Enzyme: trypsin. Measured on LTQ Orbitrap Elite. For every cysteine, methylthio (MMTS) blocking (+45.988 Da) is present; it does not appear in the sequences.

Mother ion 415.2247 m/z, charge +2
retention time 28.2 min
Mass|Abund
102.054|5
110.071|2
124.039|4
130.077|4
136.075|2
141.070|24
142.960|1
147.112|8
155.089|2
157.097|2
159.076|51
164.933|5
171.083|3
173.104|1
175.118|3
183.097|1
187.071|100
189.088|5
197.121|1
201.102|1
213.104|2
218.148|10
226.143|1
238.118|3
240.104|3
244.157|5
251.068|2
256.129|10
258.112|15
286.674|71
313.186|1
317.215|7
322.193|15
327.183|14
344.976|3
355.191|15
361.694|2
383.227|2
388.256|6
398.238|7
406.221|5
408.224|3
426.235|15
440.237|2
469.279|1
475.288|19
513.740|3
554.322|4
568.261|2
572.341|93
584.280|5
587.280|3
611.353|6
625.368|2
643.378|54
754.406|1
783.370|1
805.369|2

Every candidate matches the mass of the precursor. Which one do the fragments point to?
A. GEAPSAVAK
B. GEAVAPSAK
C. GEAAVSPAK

(A)
Looking at matched b and y ions, we get 11 for A, 8 for B and 8 for C.

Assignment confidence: high, 99%
Peak labels:
  187.071 b2
  572.341 y6
  286.674 y6^2+
  643.378 y7
  159.076 a2
  475.288 y5
  258.112 b3
  426.235 internal-PSAVA
  322.193 y7^2+
  256.129 internal-APS
  218.148 y2
  147.112 y1
  317.215 y3
  388.256 y4
  406.221 parent-18^2+
  102.054 imm E
  238.118 internal-APS-18
  625.368 y7-18
  313.186 y7-18^2+
  754.406 y8-18